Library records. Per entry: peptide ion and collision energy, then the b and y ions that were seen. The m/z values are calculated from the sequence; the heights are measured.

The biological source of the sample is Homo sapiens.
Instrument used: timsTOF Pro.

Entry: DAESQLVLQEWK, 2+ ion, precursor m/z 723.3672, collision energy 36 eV
333.192 = 54 <y2>
462.235 = 32 <y3>
590.293 = 69 <y4>
644.289 = 51 <b6>
703.377 = 16 <y5>
743.357 = 32 <b7>
802.446 = 51 <y6>
915.530 = 46 <y7>
984.500 = 26 <b9>
1043.588 = 100 <y8>
1130.620 = 36 <y9>
1259.663 = 42 <y10>

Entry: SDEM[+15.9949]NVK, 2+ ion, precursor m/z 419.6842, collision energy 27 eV
246.181 = 100 <y2>
360.224 = 75 <y3>
507.260 = 40 <y4>
636.302 = 41 <y5>
751.329 = 59 <y6>

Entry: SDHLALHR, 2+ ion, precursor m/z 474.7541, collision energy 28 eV
312.178 = 36 <y2>
340.125 = 69 <b3>
425.262 = 58 <y3>
453.209 = 51 <b4>
496.299 = 100 <y4>
524.246 = 31 <b5>
609.383 = 57 <y5>
637.330 = 72 <b6>
746.442 = 31 <y6>
774.389 = 52 <b7>